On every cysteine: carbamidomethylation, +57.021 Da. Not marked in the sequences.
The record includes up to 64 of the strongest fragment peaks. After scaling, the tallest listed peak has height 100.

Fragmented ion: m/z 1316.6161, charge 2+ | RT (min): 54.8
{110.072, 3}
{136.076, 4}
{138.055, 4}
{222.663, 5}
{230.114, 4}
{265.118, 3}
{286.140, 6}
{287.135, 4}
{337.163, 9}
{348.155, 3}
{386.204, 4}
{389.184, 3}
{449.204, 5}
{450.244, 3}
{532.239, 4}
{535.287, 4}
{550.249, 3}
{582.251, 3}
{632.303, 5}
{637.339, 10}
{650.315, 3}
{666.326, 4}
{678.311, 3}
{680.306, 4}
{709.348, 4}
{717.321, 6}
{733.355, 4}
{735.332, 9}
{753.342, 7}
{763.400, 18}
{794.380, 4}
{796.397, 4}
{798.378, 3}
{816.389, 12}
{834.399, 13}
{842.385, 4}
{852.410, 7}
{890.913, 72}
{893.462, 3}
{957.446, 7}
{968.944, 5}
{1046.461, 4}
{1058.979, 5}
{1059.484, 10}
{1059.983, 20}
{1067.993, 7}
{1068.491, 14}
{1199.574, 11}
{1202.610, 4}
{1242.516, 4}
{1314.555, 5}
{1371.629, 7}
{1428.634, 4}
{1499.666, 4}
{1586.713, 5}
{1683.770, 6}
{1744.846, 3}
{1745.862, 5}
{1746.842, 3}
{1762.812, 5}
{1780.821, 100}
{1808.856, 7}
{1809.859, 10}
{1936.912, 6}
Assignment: TTTYTQGVPPSQGDLEYQMSTTAR (99%)
Elemental formula: C111H174N30O42S | Calculated monoisotopic mass: 2631.2123 Da | Matched intensity: 58% | Protein: Junction plakoglobin (JUP, P14923) | Position in protein: 58-81 | Taxon: Homo sapiens | Precursor neutral mass: 2631.218 Da | Order taken from the database: T1-Q6, S11-Q12, G13-D14, L15-E16, S20-R24
Peak assignments: 1780.821 -> y16+ | 890.913 -> y16++ | 834.399 -> b8-H2O+ | 1199.574 -> y10+ | 735.332 -> b7-H2O+ | 753.342 -> b7+ | 957.446 -> y8+ | 852.410 -> b8+ | 1371.629 -> y12+ | 1936.912 -> y18+ | 1683.770 -> y15+ | 286.140 -> b3-H2O+ | 1586.713 -> y14+ | 1762.812 -> y16-H2O+ | 449.204 -> b4-H2O+ | 794.380 -> y7+ | 386.204 -> TQGV internal | 287.135 -> TQG internal | 842.385 -> y15++ | 136.076 -> Y immonium | 666.326 -> y6+ | 535.287 -> y5+ | 230.114 -> TQ internal | 550.249 -> b5-H2O+ | 582.251 -> PPSQGD internal | 265.118 -> TY internal | 678.311 -> b6-H2O+

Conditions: The origin of the sample is Homo sapiens. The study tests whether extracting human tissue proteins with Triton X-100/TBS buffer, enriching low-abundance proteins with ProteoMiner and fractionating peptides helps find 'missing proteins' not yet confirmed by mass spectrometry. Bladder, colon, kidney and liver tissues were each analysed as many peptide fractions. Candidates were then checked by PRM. Recorded for this sample: material: bladder tissue; method: LC-MS/MS, Q Exactive HF. Cleavage enzyme: trypsin. The fragments were produced by HCD.